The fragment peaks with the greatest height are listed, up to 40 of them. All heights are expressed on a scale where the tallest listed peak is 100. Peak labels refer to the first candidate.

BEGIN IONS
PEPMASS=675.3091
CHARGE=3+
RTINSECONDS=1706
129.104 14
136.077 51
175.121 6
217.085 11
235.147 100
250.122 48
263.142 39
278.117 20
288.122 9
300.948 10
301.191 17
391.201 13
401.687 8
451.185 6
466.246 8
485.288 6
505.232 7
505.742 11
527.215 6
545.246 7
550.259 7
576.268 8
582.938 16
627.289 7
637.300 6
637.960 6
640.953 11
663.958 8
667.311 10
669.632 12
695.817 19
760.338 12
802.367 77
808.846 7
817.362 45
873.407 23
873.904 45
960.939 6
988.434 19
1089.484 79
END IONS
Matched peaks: 136.077 (immonium Y) | 175.121 (y1) | 250.122 (a2) | 278.117 (b2) | 391.201 (b3) | 466.246 (y3) | 505.742 (y8++) | 545.246 (y13+++) | 582.938 (y14+++) | 627.289 (y10++) | 669.632 (prec-NH3+++) | 695.817 (y11++) | 760.338 (y12++) | 808.846 (y13-NH3++) | 817.362 (y13++) | 873.904 (y14++)
Top candidate: NYLNEHQDESGRDYQR (very strong)
Mods: none
Intensity explained: 40%
Backbone bonds with an ion: 8 of 15
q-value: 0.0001
Measured neutral mass: 2022.905 Da

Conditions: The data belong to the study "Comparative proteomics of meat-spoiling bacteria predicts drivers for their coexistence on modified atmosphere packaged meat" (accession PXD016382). Experimental condition: material: bacterial cells; medium: meat simulation medium; time: exponential growth phase. Proteins were digested with trypsin. The spectra come from Q Exactive HF-X, and fragmentation was by HCD.